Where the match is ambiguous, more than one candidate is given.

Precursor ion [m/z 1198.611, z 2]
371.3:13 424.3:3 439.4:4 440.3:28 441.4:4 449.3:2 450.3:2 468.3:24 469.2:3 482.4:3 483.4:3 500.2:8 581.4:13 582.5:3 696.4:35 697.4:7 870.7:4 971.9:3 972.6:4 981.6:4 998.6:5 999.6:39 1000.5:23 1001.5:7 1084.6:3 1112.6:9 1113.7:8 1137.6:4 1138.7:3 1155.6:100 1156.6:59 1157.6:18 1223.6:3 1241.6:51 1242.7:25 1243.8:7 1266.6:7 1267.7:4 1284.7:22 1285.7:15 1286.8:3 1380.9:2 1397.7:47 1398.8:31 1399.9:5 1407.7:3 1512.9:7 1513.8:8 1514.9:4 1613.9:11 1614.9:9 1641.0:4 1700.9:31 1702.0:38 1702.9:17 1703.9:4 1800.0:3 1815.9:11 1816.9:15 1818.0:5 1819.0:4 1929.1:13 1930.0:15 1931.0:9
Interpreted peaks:
371.3  y3
440.3  a1
468.3  b1
469.2  b1 isotope
482.4  y4-H2O
500.2  y4
581.4  b2
582.5  b2 isotope
696.4  b3
697.4  b3 isotope
870.7  y7
981.6  b6-H2O
999.6  b6
1000.5  b6 isotope
1084.6  a7
1112.6  b7
1113.7  b7 isotope
1137.6  y10-H2O
1138.7  y10-H2O isotope
1155.6  y10
1156.6  y10 isotope
1223.6  b8-H2O
1241.6  b8
1242.7  b8 isotope
1266.6  y11-H2O
1284.7  y11
1285.7  y11 isotope
1380.9  y12-NH3
1397.7  y12
1398.8  y12 isotope
1407.7  b10-H2O
1512.9  y13
1513.8  y13 isotope
1613.9  y14
1614.9  y14 isotope
1700.9  y15
1702.0  y15 isotope
1815.9  y16
1816.9  y16 isotope
1929.1  y17
1930.0  y17 isotope
Assignment: [+304.2054]-YIDSTDLEPSTLQEEPVR (firm, 99%)
PTMs: an iTRAQ 8-plex tag on the N-terminus
Formula: C97[13C]7H166N25[15N]O38
Calculated mass: 2395.2062 Da
Matched intensity: 86%
Cleavages seen: 11 of 17
Source protein: CTP synthase (Ctps1, A0ABK0L143)
Neutral mass: 2395.207 Da
Order taken from the database: P9-T11, L12-E14, P16-R18

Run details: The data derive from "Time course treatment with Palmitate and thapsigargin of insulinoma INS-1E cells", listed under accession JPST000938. Species: Rattus rattus. Sample conditions: material: INS-1E insulinoma cells; strain: INS-1E. The digesting enzyme was trypsin. MS instrument: LTQ Orbitrap Velos | fragmentation: CID. Fragment tolerance: 0.5 m/z.